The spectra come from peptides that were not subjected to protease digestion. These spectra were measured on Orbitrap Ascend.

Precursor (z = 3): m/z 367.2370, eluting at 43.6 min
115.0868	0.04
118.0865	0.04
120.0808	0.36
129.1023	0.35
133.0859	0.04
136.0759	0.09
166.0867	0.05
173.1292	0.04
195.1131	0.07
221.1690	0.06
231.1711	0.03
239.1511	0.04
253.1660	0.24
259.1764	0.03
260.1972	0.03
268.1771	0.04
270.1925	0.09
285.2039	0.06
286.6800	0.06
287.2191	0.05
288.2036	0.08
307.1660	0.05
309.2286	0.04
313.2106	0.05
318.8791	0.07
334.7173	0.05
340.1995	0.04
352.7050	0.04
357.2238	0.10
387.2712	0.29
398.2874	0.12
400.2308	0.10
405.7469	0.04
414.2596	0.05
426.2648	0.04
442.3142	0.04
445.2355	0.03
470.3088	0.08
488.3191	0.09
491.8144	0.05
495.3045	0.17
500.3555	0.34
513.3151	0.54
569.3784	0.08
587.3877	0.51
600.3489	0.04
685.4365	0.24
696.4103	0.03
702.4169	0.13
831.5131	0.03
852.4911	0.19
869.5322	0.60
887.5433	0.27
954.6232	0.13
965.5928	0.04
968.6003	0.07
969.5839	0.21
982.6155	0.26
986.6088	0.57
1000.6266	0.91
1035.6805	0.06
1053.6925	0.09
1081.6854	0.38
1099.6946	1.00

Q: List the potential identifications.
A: {"IRKDSLRLV": "very strong"}

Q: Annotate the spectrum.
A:
ion	m/z
y1	118.0865
y2	231.1711
b2-NH3	253.1660
b2	270.1925
int RK	285.2039
int SLR	357.2238
y3	387.2712
b3	398.2874
int RKD	400.2308
b7-H2O²⁺	426.2648
int SLRL	470.3088
b8²⁺	491.8144
b4-H2O	495.3045
y4	500.3555
b4	513.3151
y5-H2O	569.3784
y5	587.3877
b5	600.3489
b6-NH3	696.4103
y6	702.4169
b7	869.5322
a8	954.6232
b8-NH3	965.5928
y8-H2O	968.6003
y8-NH3	969.5839
b8	982.6155
y8	986.6088
prec	1099.6946

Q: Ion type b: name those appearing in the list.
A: b2, b3, b4, b5, b7 and b8.

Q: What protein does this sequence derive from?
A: E3 ubiquitin-protein ligase MGRN1 (MGRN1, O60291), residues 90 to 98.

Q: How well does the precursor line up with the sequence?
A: The calculated value is m/z 367.2364, and the resulting error is +1.7 ppm.